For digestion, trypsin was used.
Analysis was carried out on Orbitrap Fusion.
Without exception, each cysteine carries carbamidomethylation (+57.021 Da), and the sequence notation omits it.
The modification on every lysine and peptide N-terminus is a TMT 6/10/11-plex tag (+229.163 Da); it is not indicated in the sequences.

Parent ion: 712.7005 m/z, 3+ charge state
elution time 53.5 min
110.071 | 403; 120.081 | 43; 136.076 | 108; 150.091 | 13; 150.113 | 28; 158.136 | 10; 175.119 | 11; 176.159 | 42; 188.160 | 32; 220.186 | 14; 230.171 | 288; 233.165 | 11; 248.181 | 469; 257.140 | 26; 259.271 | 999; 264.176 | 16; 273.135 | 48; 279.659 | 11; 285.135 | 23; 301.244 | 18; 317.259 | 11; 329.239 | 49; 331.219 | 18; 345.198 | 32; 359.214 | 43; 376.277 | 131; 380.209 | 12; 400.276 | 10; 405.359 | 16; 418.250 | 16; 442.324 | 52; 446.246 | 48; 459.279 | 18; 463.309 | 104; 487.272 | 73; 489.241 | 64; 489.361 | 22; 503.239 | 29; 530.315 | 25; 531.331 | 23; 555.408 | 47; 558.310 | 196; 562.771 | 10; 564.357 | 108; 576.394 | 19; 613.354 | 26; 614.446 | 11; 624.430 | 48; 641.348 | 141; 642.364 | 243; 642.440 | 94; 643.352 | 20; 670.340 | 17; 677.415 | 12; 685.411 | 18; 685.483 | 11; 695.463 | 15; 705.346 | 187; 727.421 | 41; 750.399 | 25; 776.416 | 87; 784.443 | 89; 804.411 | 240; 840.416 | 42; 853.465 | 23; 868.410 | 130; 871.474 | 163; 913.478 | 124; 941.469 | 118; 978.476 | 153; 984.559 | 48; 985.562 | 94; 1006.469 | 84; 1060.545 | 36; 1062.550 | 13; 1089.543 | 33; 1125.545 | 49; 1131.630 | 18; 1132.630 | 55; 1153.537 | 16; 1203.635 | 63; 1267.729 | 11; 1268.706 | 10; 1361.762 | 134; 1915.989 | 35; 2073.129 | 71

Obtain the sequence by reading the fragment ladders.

Precursor m/z 712.7005, charge 3+, neutral mass 2135.080 Da.

y series (read from the C-terminus; start 19.018, water plus a proton):
y1 376.277: +357.259 = K(+229.16)
y2 463.309: +87.032 = S
y3 564.357: +101.048 = T
y4 727.421: +163.064 = Y
y5 784.443: +57.022 = G
y6 871.474: +87.031 = S
y7 984.559: +113.085 = L/I
y8 1131.630: +147.071 = F
Difference between MH+ and the last y ion: 1004.46 = residues not identified by this step

Series: b; read from: N-terminus; start: a proton (1.007):
b1 359.214: +358.207 = E with the terminal +229.16
b2 487.272: +128.058 = Q
b3 558.310: +71.038 = A
b4 705.346: +147.036 = M(+15.99)
b5 868.410: +163.064 = Y

Across the two ladders, b 868.410 to the complement of y 1131.630: 137.05 = H

So the match is EQAM(ox)YHFLSGYTSK, and its mass works out to 2135.076 Da. The ladders do not distinguish L from I.

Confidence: 99%
Fragment ions: y1 +K (376.277); y2 +S (463.309); y3 +T (564.357); y4 +Y (727.421); y5 +G (784.443); y6 +S (871.474); y7 +L (984.559); y8 +F (1131.630); b1 +E (359.214); b2 +Q (487.272); b3 +A (558.310); b4 +M(ox) (705.346); b5 +Y (868.410); b6++ +H (503.239); y6-H2O (853.465); b4-CH4SO (641.348); b5-CH4SO (804.411); b6-CH4SO (941.469); a1 (331.219); a2 (459.279); a3 (530.315); a5 (840.416); Imm-H (110.071); Imm-F (120.081); Imm-Y (136.076); cleaved tag (230.171)